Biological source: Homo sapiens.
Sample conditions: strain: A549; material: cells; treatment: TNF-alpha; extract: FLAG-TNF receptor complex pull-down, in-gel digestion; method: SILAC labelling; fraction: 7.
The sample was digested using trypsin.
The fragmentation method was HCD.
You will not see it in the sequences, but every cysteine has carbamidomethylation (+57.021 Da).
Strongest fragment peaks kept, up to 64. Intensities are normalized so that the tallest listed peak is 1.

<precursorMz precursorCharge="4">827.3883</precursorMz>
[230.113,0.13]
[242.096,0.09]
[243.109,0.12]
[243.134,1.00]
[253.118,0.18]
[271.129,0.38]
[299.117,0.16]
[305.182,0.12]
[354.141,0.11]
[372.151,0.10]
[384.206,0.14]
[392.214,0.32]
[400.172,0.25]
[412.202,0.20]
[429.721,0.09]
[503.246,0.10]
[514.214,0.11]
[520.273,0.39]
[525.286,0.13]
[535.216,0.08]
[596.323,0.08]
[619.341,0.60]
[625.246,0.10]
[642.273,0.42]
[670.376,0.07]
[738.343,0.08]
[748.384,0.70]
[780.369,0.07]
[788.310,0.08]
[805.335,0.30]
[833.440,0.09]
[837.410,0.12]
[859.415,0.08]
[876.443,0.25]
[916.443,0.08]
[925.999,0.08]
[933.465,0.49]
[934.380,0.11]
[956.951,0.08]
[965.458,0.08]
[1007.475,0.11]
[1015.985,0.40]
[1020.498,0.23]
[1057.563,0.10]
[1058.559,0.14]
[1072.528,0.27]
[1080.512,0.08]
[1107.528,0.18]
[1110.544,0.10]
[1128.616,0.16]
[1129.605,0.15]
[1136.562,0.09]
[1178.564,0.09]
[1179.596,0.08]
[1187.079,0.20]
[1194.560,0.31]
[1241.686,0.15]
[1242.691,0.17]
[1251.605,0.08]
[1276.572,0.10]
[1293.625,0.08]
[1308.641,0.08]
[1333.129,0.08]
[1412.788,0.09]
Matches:
1. [+42.0106]-DIENQYETQITQIEHEVSSSGQEVQSSAK [near certain, 99%]
PTMs: acetylation on the N-terminus
Molecular formula: C137H216N38O57
Calculated monoisotopic mass: 3305.5172 Da
Precursor error: +2.1 ppm
Backbone bonds with an ion: 22 of 28
Protein: Keratin, type I cytoskeletal 9 (KRT9, P35527)
Location: 340-368
Protein's organism: Homo sapiens
Neutral mass: 3305.524 Da
Assigned peaks:
ion	m/z
y3+ +SAK	305.18
y4+ +S	392.21
y5+ +Q	520.27
y6+ +V	619.34
y7+ +E	748.38
y8+ +Q	876.44
y9+ +G	933.47
y10+ +S	1020.50
y11+ +S	1107.53
y12+ +S	1194.56
y13+ +V	1293.63
y15++ +HE	780.37
y18++ +QIE	965.46
y19++ +T	1015.99
y20++ +I	1072.53
y21++ +Q	1136.56
y22++ +T	1187.08
y23++ +E	1251.61
y24++ +Y	1333.13
b2+ +[+42.0106]-DI	271.13
b3+ +E	400.17
b4+ +N	514.21
b5+ +Q	642.27
b6+ +Y	805.34
b7+ +E	934.38
b10+ +TQI	1276.57
y5-NH3+	503.25
y8-NH3+	859.42
y8-H2O++	429.72
y9-NH3+	916.44
y18-NH3++	956.95
y22-NH3++	1178.56
b2-H2O+	253.12
b5-NH3+	625.25
b6-NH3+	788.31
a2+	243.13
int. TQ	230.11
int. NQ	243.11
int. ENQ-H2O	354.14
int. ENQ	372.15
int. ENQY	535.22